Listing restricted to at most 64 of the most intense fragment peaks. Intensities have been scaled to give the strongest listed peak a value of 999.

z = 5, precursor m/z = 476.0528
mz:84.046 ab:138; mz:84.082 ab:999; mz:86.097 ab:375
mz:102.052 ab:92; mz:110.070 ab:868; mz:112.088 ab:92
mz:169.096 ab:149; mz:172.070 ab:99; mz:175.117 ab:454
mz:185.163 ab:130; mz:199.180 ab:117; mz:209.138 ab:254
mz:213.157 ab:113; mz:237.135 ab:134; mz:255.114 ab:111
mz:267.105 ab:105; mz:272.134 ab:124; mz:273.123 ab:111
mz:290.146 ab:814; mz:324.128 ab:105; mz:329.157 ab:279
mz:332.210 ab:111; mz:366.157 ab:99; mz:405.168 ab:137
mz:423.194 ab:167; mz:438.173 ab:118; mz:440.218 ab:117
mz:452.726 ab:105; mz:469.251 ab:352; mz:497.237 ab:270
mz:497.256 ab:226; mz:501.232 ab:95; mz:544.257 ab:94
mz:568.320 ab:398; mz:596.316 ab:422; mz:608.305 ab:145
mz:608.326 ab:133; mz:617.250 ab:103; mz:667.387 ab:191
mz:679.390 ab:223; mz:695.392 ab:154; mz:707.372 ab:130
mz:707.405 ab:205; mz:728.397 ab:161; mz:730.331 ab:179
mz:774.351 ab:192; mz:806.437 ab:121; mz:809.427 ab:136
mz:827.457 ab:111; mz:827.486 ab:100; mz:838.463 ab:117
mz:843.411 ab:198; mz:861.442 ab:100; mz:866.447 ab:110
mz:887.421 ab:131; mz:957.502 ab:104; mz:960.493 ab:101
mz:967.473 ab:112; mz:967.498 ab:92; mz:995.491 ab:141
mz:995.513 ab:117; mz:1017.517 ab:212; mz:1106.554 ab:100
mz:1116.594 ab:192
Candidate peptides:
1. KGDRPAVVNGEHVIITERDDR, probability 90%
PTMs: none
Explained intensity: 65%
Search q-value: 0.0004
Protein's organism: Helicobacter pylori
Peak labels: [(84.082, "imm K-NH3"), (110.070, "imm H"), (290.146, "y2"), (175.117, "y1"), (86.097, "imm L/I"), (469.251, "b9^2"), (329.157, "internal-GDR"), (209.138, "internal-HV-CO"), (1017.517, "y8"), (774.351, "y6-NH3"), (1116.594, "y9"), (423.194, "internal-GEHV"), (728.397, "b14-NH3^2"), (169.096, "b2-NH3"), (608.305, "b6-NH3"), (84.046, "imm E-H2O"), (405.168, "y3"), (237.135, "internal-HV"), (608.326, "y16^3"), (887.421, "y7-NH3"), (185.163, "internal-VI-CO"), (707.372, "b7-NH3"), (272.134, "y2-H2O"), (806.437, "b8-NH3"), (438.173, "internal-NGEH"), (440.218, "b4-NH3"), (213.157, "internal-VI"), (273.123, "y2-NH3"), (267.105, "internal-EH"), (452.726, "y7^2"), (324.128, "internal-GEH"), (960.493, "y17^2"), (1106.554, "b11-NH3"), (172.070, "internal-NG"), (544.257, "y4-NH3"), (102.052, "imm E"), (112.088, "imm R-NH3")]

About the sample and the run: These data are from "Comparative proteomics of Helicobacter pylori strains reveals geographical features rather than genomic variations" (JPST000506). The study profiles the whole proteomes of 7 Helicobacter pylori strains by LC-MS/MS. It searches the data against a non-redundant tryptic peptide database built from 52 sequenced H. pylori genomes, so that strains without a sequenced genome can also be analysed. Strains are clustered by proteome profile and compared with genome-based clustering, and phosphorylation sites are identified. Sample conditions: organism: Helicobacter pylori. enzyme=trypsin.